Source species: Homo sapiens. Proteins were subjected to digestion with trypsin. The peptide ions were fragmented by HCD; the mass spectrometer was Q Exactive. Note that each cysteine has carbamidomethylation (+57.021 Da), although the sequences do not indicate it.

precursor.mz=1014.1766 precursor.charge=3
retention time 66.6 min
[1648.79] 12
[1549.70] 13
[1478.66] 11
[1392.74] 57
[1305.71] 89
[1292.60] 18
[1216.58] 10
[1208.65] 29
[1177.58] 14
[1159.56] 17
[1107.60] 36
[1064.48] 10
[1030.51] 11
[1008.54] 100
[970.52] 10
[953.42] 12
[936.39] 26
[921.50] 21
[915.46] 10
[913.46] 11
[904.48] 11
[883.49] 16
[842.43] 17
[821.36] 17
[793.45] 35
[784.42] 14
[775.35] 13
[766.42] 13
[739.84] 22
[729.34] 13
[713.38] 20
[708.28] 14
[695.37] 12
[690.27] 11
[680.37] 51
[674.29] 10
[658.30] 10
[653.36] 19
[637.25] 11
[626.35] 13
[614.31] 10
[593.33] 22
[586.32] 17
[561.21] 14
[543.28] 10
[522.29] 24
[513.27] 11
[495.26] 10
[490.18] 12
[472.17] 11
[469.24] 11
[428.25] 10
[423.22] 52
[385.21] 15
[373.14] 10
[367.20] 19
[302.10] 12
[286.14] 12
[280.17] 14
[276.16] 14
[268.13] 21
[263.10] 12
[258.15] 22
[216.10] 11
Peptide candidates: {"FN(+0.98)GSTEALDKLDADAVSPTVSQLSAVFEK": 0.98}
Calculated mass: 3039.4924 Da | Precursor mass error: +5.1 ppm | Share of listed intensity explained: 72% | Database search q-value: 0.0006 | Protein match: Neurabin-2 (PPP1R9B, Q96SB3) | Protein's organism: Homo sapiens | Residues whose order the peaks leave open: F1-N2, G3-E6, A13-D14, E28-K29
Peaks accounted for: 276.16 (y2), 423.22 (y3), 522.29 (y4), 593.33 (y5), 680.37 (y6), 793.45 (y7), 921.50 (y8), 1008.54 (y9), 1107.60 (y10), 1208.65 (y11), 1305.71 (y12), 653.36 (y12++), 1392.74 (y13), 263.10 (b2), 637.25 (b6), 708.28 (b7), 821.36 (b8), 936.39 (b9), 1064.48 (b10), 1177.58 (b11), 1292.60 (b12), 1478.66 (b14), 739.84 (b14++), 1549.70 (b15), 775.35 (b15++), 258.15 (y2-H2O), 904.48 (y8-NH3), 690.27 (b7-H2O), 1159.56 (b11-H2O), 216.10 (SQ internal), 286.14 (DAV internal), 302.10 (DAD internal), 373.14 (DADA internal), 385.21 (VSPT internal), 428.25 (ALDK internal), 513.27 (PTVSQ internal), 626.35 (PTVSQL internal)